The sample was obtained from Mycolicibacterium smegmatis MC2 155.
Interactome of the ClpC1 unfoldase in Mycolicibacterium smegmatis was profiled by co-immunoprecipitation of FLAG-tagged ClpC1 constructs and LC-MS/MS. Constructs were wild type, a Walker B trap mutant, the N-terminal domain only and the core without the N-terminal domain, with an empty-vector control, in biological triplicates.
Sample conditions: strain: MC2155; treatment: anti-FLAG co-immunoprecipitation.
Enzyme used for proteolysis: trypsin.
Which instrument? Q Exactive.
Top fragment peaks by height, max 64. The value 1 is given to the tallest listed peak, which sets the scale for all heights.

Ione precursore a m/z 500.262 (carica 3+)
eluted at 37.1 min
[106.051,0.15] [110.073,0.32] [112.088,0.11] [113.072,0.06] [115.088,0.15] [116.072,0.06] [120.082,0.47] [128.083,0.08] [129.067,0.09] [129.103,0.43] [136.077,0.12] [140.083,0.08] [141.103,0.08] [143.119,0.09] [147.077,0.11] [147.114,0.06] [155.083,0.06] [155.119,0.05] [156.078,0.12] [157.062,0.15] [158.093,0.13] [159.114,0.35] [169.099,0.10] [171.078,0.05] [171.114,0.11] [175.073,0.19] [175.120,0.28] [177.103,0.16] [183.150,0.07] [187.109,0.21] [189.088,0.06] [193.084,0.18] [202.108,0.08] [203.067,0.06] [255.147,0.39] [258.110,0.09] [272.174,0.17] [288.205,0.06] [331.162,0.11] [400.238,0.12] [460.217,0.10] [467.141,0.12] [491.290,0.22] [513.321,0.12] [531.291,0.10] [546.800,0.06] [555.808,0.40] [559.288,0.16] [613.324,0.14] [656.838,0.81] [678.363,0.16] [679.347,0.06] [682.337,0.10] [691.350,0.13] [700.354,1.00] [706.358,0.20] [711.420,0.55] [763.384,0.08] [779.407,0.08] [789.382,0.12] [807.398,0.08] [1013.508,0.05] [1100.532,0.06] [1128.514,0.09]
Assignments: 175.120 -> y1 +R, 272.174 -> y2 +P, 711.420 -> y7, 491.290 -> y9++ +NR, 555.808 -> y10++ +E, 613.324 -> y11++ +D, 656.838 -> y12++ +S, 700.354 -> y13++ +S, 187.109 -> b2 +VS, 158.093 -> y1-NH3, 255.147 -> y2-NH3, 546.800 -> y10-H2O++, 691.350 -> y13-H2O++, 169.099 -> b2-H2O, 159.114 -> a2, 129.067 -> internal GA, 147.077 -> internal SS-CO, 157.062 -> internal SS-H2O, 175.073 -> internal SS, 203.067 -> internal SD, 112.088 -> Imm-R-NH3
Peptide: VSSDENRPLTGAPR (0.99)
Modified residues: none | Molecular formula: C61H103N21O23 | Share of listed intensity explained: 52% | Backbone bonds with an ion: 8 of 13 | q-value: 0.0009 | Precursor neutral mass: 1497.764 Da | Order taken from the database: N6-R7, P8-A12